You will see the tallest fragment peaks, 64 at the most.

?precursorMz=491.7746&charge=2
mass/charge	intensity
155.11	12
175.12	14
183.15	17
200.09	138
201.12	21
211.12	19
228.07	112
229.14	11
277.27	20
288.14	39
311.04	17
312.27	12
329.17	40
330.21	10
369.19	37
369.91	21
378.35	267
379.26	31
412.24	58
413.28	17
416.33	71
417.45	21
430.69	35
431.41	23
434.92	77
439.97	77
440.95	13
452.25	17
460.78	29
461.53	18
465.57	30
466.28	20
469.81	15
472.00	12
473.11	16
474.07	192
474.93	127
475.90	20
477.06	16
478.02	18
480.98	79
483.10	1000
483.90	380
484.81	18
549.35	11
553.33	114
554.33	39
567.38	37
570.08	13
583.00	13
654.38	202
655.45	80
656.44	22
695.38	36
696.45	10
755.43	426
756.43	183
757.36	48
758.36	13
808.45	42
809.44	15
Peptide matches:
1. NLTTHQLR, probability 99%
Share of listed intensity explained: 67%
Backbone bonds with an ion: 7 of 7
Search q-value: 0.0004
Protein match: Phosphate-binding protein PstS 1 (pstS1, Q8E5K2)
Measured neutral mass: 981.535 Da
Identified fragments:
mz,ion
200.09,a2
228.07,b2
277.27,y4^2
288.14,y2
329.17,b3
378.35,y6^2
412.24,b4-H2O
416.33,y3
417.45,y3 M+1
434.92,y7^2
483.10,prec-H2O^2
553.33,y4
554.33,y4 M+1
567.38,b5
654.38,y5
655.45,y5 M+1
695.38,b6
696.45,b6 M+1
755.43,y6
756.43,y6 M+1
808.45,b7
809.44,b7 M+1

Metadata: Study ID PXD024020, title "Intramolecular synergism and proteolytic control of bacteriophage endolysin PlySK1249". Species listed for the study: Streptococcus agalactiae FSL S3-026 and Streptococcus dysgalactiae subsp. equisimilis SK1249. Protease for the digest: trypsin. Fragments were measured at unit resolution, so match them within 0.5 m/z.